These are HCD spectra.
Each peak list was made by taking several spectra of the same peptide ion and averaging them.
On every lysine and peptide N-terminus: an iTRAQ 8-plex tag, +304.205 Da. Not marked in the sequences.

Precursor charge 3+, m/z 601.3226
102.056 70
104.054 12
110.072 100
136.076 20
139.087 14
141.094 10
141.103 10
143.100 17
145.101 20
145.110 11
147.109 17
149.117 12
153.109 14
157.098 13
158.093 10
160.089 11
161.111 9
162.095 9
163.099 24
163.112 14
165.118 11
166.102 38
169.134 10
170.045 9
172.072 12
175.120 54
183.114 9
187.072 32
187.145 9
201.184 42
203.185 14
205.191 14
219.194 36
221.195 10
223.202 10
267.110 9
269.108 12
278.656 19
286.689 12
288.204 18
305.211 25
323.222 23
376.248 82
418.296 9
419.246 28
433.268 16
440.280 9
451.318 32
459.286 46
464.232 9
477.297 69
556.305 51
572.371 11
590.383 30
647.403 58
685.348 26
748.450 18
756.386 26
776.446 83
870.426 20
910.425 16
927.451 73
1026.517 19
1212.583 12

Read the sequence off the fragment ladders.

Precursor at m/z 601.3226 and 3+, hence neutral mass 1800.946 Da.

y ladder, read from the C-terminal end, beginning with water plus a proton (19.018):
y1 175.120: +156.102 = R
y2 288.204: +113.084 = L/I
y3 419.246: +131.042 = M
y4 556.305: +137.059 = H
y5 685.348: +129.043 = E
y6 756.386: +71.038 = A
y7 870.426: +114.040 = N
y8 927.451: +57.025 = G
y9 1026.517: +99.066 = V
y 1212.583: +186.066 = a gap that fits W, or A + D, or E + G (order open)
MH+ - last y ion: 589.37 = a gap that fits V + W, after taking off the terminal +304.21 (order open)

b ladder (N-terminus first), start = proton (1.007):
b1 376.248: +375.241 = A with the terminal +304.21
b2 477.297: +101.049 = T
b3 590.383: +113.086 = L/I
b4 647.403: +57.020 = G
b5 776.446: +129.043 = E

Peptide match ATLGEVGNAEHMLR; calc. mass 1800.946 Da. The mass differences alone cannot distinguish L from I.

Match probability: 0.99
Marked peaks: 102.056 (immonium E), 104.054 (immonium M), 110.072 (immonium H), 157.098 (int(VG)), 158.093 (y1-NH3), 172.072 (int(GN)), 175.120 (y1), 187.072 (int(GE)), 267.110 (int(EH)), 269.108 (int(HM)), 278.656 (y4(2+)), 288.204 (y2), 305.211 (tag ion), 376.248 (b1), 419.246 (y3), 459.286 (b2-H2O), 464.232 (y8(2+)), 477.297 (b2), 556.305 (y4), 572.371 (b3-H2O), 590.383 (b3), 647.403 (b4), 685.348 (y5), 748.450 (a5), 756.386 (y6), 776.446 (b5), 870.426 (y7), 910.425 (y8-NH3), 927.451 (y8), 1026.517 (y9), 1212.583 (y11)